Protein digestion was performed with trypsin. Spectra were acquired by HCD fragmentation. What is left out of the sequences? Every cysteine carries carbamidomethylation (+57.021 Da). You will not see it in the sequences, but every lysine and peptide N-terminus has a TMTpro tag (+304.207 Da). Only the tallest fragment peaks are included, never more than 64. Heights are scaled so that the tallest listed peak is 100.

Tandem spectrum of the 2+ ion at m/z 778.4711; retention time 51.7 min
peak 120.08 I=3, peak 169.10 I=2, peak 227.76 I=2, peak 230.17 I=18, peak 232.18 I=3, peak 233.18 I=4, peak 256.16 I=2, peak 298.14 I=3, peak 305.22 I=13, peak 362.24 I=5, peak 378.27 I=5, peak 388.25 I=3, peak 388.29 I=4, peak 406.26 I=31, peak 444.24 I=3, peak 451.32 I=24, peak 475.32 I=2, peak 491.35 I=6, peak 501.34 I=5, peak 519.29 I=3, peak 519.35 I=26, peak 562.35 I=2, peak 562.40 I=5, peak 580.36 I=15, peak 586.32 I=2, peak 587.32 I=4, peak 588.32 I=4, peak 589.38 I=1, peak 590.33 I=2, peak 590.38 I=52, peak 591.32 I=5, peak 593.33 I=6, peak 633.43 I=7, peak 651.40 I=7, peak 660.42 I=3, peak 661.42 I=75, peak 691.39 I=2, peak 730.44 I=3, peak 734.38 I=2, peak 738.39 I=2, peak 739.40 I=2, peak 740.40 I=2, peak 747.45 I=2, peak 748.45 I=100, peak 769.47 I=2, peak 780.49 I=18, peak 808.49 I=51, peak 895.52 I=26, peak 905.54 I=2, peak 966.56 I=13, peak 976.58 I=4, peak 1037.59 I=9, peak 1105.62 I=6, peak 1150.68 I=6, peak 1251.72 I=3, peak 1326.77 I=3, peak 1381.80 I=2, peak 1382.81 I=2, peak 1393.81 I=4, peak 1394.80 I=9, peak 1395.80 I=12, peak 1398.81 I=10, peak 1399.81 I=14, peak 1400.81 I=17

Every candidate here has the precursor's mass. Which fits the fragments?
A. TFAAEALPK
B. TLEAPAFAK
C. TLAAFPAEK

Choose C, TLAAFPAEK. b and y ions matched in the spectrum: 4 for A, 6 for B and 16 for C.

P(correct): 0.99
Identified fragments:
748.45: y4
661.42: b4
590.38: b3
808.49: b5
406.26: b1
895.52: y5
519.35: b2
451.32: y1
780.49: a5
580.36: y2
305.22: cleaved tag
966.56: y6
1037.59: y7
633.43: a4
651.40: y3
491.35: a2
1150.68: y8
1105.62: b8
378.27: a1
501.34: b2-H2O
976.58: b7
120.08: immonium F
730.44: y4-H2O
298.14: int PAE
769.47: precursor-H2O++
169.10: int PA
256.16: int LAA
562.35: y2-H2O
905.54: b6